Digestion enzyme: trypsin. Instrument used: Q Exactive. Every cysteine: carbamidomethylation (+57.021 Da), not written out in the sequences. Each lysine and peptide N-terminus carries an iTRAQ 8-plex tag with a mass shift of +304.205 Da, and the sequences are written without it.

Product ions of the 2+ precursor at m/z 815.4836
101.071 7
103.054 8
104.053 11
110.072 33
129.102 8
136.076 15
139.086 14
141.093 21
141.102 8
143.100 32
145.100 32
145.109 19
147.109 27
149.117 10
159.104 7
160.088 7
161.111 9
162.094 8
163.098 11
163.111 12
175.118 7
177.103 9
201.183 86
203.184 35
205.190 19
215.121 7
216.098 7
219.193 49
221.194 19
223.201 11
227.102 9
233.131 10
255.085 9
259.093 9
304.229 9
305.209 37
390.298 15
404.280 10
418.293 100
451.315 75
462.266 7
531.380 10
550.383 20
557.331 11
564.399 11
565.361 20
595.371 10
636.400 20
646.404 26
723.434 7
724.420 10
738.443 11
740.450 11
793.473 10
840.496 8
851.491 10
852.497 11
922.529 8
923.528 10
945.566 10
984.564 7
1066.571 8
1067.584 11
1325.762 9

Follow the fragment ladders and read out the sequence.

The precursor has m/z 815.4836 and charge 2+, which gives a neutral mass of 1628.953 Da.

y series from the C-terminal end, starting value H2O + H+ (19.018):
y1 451.315: +432.297 = K(+304.21)
y3 595.371: +144.056 = perhaps G + S (order unknown)
y4 724.420: +129.049 = E
y6 984.564: +260.144 = perhaps F + L/I (order unknown)
How far from the last y ion to MH+? 645.40 = a gap, left open

b series (read from the N-terminus; start 1.007, a proton):
b1 418.293: +417.286 = L/I with the terminal +304.21
b2 531.380: +113.087 = L/I
b3 646.404: +115.024 = D
b4 793.473: +147.069 = F

The complement of y 724.420 lies 113.07 from b 793.473: L/I

What the steps support is LLDFLE[144.056]K; they leave the rest open. L is written for L/I.

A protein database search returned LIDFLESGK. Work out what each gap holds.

The gap of 144.056 is SG, calculated 144.053.
Its calculated mass is 1628.960 Da, and the precursor gives 1628.953.

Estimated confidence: confident, 99%
Identified fragments: 305.209 is tag ion; 390.298 is a(1); 418.293 is b(1); 451.315 is y(1); 531.380 is b(2); 595.371 is y(3); 646.404 is b(3); 724.420 is y(4); 793.473 is b(4); 984.564 is y(6)